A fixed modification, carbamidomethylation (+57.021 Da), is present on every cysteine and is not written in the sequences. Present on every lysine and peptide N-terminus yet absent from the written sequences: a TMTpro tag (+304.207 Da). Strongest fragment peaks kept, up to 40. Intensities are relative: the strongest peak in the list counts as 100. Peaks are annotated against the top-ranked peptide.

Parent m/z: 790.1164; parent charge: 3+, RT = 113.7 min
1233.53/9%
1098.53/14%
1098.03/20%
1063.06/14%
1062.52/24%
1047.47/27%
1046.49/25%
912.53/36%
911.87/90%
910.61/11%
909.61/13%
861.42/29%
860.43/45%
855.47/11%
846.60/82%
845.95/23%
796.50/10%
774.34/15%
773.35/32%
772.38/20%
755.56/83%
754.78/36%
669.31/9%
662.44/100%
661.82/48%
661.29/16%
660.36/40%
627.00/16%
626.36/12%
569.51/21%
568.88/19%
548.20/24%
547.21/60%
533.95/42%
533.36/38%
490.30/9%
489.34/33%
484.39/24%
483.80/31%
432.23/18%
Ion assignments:
432.23,y4
547.21,y5 +D
660.36,y6 +L
773.35,y7 +L
860.43,y8 +S
1046.49,y9 +W
489.34,b2 +AL
796.50,b5 +PPL
909.61,b6 +L
568.88,b9^2 +GVA
626.36,b10^2 +D
661.82,b11^2 +A
754.78,b12^2 +W
855.47,b14^2 +SL
911.87,b15^2 +L
1062.52,b18^2 +DDA
1098.03,b19^2 +A
845.95,b14-18^2
490.30,b2 iso1
548.20,y5 iso1
661.29,y6 iso1
774.34,y7 iso1
861.42,y8 iso1
Top candidate: ALPPLLGVADAWSLLDDAAR 90%
PTMs: only the fixed ones; Bonds covered: 13 of 19; Protein match: Uncharacterized protein (KY5_0196, A0A291Q141); Observed mass: 2367.327 Da

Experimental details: Material from Streptomyces formicae was analysed. Recorded for this sample: material: whole-cell biomass; medium: SFM agar; time: 5 days growth. The proteins had been digested by trypsin. Instrument: Orbitrap Eclipse (fragmentation by CID). Fragment tolerance: 0.5 m/z.